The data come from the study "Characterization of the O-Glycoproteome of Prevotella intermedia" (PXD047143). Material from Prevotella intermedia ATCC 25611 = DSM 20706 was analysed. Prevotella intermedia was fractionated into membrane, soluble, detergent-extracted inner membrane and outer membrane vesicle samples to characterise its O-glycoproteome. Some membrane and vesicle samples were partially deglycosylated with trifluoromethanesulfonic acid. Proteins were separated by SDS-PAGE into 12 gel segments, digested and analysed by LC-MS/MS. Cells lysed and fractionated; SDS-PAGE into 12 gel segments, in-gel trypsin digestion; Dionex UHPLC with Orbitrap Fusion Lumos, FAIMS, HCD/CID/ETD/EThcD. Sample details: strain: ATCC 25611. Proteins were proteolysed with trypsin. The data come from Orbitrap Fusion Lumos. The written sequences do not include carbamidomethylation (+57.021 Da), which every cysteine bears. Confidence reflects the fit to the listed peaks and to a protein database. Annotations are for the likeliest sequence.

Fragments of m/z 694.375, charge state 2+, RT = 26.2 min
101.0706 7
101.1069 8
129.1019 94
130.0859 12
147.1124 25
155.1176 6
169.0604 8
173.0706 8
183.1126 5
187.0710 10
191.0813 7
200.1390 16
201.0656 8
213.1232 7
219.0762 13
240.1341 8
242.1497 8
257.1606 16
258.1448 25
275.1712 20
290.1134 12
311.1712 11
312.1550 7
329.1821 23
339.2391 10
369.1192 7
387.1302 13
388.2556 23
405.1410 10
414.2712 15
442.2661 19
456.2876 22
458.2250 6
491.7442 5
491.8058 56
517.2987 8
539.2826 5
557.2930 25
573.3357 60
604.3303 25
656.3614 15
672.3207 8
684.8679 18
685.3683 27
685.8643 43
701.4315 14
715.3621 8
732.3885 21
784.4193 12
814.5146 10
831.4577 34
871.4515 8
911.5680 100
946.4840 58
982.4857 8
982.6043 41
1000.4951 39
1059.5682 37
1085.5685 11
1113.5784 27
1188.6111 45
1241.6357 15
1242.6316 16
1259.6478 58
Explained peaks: 129.1019 y1-H2O; 946.4840 y8; 1259.6478 y11; 1188.6111 y10; 685.8643 p-NH3++; 1000.4951 b9; 1059.5682 y9; 831.4577 y7; 1113.5784 b10; 685.3683 p-H2O++; 604.3303 y5; 557.2930 b5; 147.1124 y1; 258.1448 y2-NH3; 329.1821 b3; 388.2556 y3; 732.3885 y6; 275.1712 y2; 442.2661 b4; 200.1390 b2; 257.1606 y2-H2O; 1242.6316 y11-NH3; 656.3614 b6; 1241.6357 b11; 414.2712 a4; 130.0859 y1-NH3; 784.4193 b7; 311.1712 b3-H2O; 982.4857 b9-H2O; 715.3621 y6-NH3; 101.1069 a1; 242.1497 LQ internal; 517.2987 y4; 871.4515 b8; 101.0706 imm(Q); 312.1550 b3-NH3; 458.2250 QSEL internal; 539.2826 b5-H2O; 183.1126 b2-NH3; 491.7442 b9-H2O++
Proposed sequence: KAEIDVQSELQK
Confidence in the match: 99%
Modifications: none | Elemental formula: C59H102N16O22 | Calculated monoisotopic mass: 1386.7355 Da | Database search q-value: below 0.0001 | Neutral mass: 1386.735 Da | Stretches of unproven order: none